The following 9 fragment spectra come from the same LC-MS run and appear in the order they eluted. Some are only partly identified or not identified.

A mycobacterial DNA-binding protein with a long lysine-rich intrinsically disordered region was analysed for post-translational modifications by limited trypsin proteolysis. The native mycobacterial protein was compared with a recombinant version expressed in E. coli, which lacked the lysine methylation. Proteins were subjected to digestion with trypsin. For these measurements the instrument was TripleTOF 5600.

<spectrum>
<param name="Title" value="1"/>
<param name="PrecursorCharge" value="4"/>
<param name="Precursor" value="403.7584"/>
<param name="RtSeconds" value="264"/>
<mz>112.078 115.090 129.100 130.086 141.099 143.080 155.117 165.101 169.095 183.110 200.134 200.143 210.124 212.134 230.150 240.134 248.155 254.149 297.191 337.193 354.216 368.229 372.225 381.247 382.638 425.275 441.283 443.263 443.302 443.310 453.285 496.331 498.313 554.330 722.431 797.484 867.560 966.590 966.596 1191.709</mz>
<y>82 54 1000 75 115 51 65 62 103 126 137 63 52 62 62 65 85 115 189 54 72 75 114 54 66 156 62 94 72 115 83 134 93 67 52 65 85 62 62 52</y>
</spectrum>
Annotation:
m/z 129.10: b(2)^2 +KK
m/z 554.33: b(9)-NH3^2
Shortlist:
  KKLLHLFFPLSLR (prob. 0.60)

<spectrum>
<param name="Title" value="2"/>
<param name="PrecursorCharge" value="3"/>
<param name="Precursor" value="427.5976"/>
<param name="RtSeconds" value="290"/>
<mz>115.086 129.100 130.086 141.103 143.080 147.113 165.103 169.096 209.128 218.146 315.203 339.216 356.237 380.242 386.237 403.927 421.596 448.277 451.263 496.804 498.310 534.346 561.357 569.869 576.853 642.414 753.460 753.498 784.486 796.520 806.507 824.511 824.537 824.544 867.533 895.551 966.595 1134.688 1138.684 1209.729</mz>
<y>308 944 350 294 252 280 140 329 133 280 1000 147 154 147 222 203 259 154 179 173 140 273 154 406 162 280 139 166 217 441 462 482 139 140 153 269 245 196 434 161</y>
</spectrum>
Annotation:
m/z 147.11: y(1) +K
m/z 218.15: y(2) +A
m/z 315.20: y(3) +P
m/z 386.24: y(4) +A
m/z 534.35: y(10)^2
m/z 1138.68: y(11) +A
m/z 380.24: y(11)^3
m/z 1209.73: y(12) +A
m/z 143.08: b(2) +AA
m/z 498.31: b(5) +AKR
m/z 895.55: b(9)
m/z 448.28: b(9)^2
m/z 966.60: b(10) +A
m/z 1134.69: b(12) +PA
m/z 129.10: y(1)-H2O
m/z 130.09: y(1)-NH3
m/z 115.09: a(2)
m/z 421.60: p-H2O^3
m/z 141.10: internal-PA-CO
m/z 169.10: internal-PA
m/z 356.24: internal-AKR
Shortlist:
  AAAKRPATKAPAK (prob. 0.99)
Elemental formula: C56H101N19O15
Cleavages seen: 8 of 12
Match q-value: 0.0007
Order not fixed by the main ion series: K4-R5, P6-K9

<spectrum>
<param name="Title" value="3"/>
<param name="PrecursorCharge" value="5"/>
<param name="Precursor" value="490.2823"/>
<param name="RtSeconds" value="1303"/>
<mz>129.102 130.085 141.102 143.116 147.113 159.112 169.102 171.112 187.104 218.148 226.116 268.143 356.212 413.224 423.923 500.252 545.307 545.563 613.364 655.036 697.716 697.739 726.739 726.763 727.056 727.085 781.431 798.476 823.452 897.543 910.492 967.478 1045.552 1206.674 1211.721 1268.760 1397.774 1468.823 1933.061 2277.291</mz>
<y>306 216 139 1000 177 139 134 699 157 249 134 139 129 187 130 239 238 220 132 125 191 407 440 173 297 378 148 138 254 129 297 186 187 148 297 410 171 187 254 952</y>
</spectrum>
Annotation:
m/z 147.11: y(1) +K
m/z 218.15: y(2) +A
m/z 1211.72: y(13)
m/z 1268.76: y(14) +G
m/z 1397.77: y(15) +E
m/z 1468.82: y(16) +A
m/z 655.04: y(20)^3
m/z 697.74: y(22)^3 +GA
m/z 726.74: y(23)^3 +S
m/z 2277.29: y(24) +V
m/z 171.11: b(2) +AV
m/z 129.10: y(1)-H2O
m/z 130.09: y(1)-NH3
m/z 143.12: a(2)
m/z 226.12: internal-GPA
m/z 413.22: internal-GAQR
Shortlist:
  AVVSGAQRLPAEGPAVKRGVGASAAK (prob. 0.90)
Elemental formula: C105H183N35O32
Cleavages seen: 10 of 25
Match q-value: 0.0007
Order not fixed by the main ion series: A1-V2, G5-A6, Q7-P10, P14-A24

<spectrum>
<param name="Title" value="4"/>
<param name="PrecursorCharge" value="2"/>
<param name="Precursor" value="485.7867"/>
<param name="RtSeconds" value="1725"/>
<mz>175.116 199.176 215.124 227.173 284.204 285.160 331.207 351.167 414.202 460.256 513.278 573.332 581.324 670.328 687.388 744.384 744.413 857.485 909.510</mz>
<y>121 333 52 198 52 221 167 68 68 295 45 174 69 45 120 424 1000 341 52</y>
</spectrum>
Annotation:
m/z 175.12: y(1) +R
m/z 331.21: y(3) +VG
m/z 460.26: y(4) +E
m/z 573.33: y(5) +I
m/z 687.39: y(6) +N
m/z 744.41: y(7) +G
m/z 857.49: y(8) +L
m/z 227.17: b(2) +IL
Shortlist:
  ILGNIEVGR (prob. 0.99)
Elemental formula: C42H75N13O13
Cleavages seen: 7 of 8
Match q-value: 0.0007
Order not fixed by the main ion series: V7-G8

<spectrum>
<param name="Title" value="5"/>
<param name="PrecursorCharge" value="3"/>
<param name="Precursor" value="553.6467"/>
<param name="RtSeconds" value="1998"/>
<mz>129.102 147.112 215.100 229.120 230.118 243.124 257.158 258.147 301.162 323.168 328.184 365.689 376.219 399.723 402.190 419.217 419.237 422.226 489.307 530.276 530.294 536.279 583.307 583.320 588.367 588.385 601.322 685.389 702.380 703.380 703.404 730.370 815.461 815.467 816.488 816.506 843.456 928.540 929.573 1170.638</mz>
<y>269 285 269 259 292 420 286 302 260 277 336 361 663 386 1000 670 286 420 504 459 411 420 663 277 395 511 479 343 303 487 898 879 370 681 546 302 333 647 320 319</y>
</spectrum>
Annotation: no assignments
Shortlist: unknown

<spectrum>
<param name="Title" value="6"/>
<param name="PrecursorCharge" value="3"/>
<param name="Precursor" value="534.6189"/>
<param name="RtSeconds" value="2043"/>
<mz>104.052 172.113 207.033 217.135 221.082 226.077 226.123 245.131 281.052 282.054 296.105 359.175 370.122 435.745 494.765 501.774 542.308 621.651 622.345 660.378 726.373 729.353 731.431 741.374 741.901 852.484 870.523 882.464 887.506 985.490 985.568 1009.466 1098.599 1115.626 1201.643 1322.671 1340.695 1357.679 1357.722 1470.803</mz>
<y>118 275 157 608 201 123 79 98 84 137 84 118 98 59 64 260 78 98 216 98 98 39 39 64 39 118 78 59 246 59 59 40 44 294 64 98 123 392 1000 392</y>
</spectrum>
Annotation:
m/z 660.38: y(5)
m/z 887.51: y(7) +NL
m/z 501.77: y(8)^2 +D
m/z 1115.63: y(9) +L
m/z 622.35: y(10)^2 +Q
m/z 1357.72: y(11) +N
m/z 1470.80: y(12) +L
m/z 245.13: b(2) +ML
m/z 359.18: b(3) +N
m/z 542.31: y(4)-NH3
m/z 435.75: y(7)-NH3^2
m/z 1098.60: y(9)-NH3
m/z 1340.70: y(11)-NH3
m/z 217.14: a(2)
m/z 104.05: M immonium
Shortlist:
  MLNQLDNLTERVR (prob. 0.99)
Elemental formula: C66H116N22O22S
Cleavages seen: 7 of 12
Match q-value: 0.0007
Order not fixed by the main ion series: N7-L8, T9-R13

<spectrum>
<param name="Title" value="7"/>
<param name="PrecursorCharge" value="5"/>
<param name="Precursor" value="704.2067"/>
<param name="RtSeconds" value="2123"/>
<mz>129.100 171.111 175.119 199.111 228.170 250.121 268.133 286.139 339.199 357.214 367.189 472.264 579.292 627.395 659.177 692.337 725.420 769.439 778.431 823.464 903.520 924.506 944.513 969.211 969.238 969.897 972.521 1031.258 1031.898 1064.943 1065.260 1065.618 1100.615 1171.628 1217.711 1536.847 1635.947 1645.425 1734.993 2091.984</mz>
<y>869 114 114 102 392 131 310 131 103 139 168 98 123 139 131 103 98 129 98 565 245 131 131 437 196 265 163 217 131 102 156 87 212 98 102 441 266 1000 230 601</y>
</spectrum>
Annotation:
m/z 175.12: y(1) +R
m/z 627.40: y(6)
m/z 725.42: y(14)^2
m/z 1536.85: y(15) +S
m/z 1635.95: y(16) +V
m/z 1734.99: y(17) +V
m/z 903.52: y(18)^2 +A
m/z 1217.71: y(24)^2
m/z 969.21: y(28)^3
m/z 1031.26: y(30)^3 +SV
m/z 1064.94: y(31)^3 +T
m/z 1645.43: y(32)^2 +P
m/z 228.17: b(2) +VK
m/z 1065.62: b(10)-H2O
m/z 171.11: internal-AV
m/z 268.13: internal-PTS-H2O
m/z 286.14: internal-PTS
m/z 357.21: internal-AVVS
Shortlist:
  VKPTSVPAFRPGAQFKAVVSGAQRLPAEGPAVKR (prob. 0.90)
Elemental formula: C159H262N48O42
Cleavages seen: 12 of 33
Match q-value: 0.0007
Order not fixed by the main ion series: V1-K2, S5-V6, P7-R10, P11-K16, G21-E28, G29-K33

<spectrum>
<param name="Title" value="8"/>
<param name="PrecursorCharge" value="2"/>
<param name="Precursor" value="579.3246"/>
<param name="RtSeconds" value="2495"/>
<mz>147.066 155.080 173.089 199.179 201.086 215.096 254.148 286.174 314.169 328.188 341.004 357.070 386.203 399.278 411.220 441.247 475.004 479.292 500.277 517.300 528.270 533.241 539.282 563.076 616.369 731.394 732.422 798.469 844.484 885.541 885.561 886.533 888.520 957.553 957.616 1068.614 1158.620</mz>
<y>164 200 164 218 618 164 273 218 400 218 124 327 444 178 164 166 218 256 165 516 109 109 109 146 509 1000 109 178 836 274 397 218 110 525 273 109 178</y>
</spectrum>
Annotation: no assignments
Shortlist: unidentified

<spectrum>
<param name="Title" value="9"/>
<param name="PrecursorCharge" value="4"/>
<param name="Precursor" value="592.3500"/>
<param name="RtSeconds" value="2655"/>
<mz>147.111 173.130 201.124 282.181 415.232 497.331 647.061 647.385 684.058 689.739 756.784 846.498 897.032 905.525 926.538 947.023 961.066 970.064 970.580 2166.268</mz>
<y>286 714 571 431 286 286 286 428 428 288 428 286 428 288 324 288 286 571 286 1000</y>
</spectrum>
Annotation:
m/z 147.11: y(1) +K
m/z 926.54: y(16)^2
m/z 970.06: y(17)^2 +S
m/z 647.06: y(17)^3
m/z 689.74: y(18)^3 +Q
m/z 2166.27: y(19) +V
m/z 201.12: b(2) +VT
m/z 961.07: y(17)-H2O^2
m/z 282.18: b(3)-H2O
m/z 173.13: a(2)
Shortlist:
  VTVQSLDVVRVDAERNLLLVK (prob. 0.85)
Elemental formula: C104H184N30O32
Cleavages seen: 5 of 20
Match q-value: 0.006
Order not fixed by the main ion series: V1-T2, L6-V20